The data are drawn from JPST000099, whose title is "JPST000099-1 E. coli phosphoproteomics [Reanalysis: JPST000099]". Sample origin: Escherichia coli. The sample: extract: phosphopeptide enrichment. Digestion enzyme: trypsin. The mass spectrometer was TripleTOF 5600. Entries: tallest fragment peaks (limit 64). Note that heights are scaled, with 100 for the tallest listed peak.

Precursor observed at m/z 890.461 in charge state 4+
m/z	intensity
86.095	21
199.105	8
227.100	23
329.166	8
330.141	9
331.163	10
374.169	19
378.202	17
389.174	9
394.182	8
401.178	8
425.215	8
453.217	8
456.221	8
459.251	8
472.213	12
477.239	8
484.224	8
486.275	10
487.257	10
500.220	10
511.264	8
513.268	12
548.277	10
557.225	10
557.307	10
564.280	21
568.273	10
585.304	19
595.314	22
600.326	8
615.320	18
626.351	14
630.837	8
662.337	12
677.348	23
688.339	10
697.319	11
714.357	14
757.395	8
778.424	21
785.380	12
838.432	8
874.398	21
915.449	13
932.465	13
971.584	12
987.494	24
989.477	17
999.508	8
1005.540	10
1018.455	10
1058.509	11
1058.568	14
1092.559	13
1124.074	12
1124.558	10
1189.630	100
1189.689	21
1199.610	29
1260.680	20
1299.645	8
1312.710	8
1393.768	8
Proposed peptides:
- ASQNAIEAFGPLLPEFLGGSADLAPSNLTLWSGSK [90%]
Share of listed intensity explained: 53%
Protein match: Transketolase 1 (tktA, P27302)
Protein positions: 360-394
Protein's organism: Escherichia coli
Order not shown by the fragments: A1-N4, P11-L12, P14-L23, N27-L28, T29-L30, S32-K35
Fragment assignments: 1189.630 [y11] | 1199.610 [b12] | 595.314 [y11(2+)] | 86.095 [imm(L/I)] | 564.280 [y5] | 778.424 [y7] | 1260.680 [y12] | 585.304 [b6] | 378.202 [y4] | 989.477 [b10] | 626.351 [int PSNLTL] | 714.357 [b7] | 1092.559 [y10] | 932.465 [b9] | 472.213 [b5] | 785.380 [b8] | 513.268 [int PSNLT] | 1124.074 [y22(2+)] | 697.319 [b7-17] | 557.307 [a6] | 487.257 [int LPEF] | 1005.540 [y9] | 568.273 [b6-17] | 330.141 [int SQN] | 1312.710 [b13] | 401.178 [b4] | 630.837 [y12(2+)]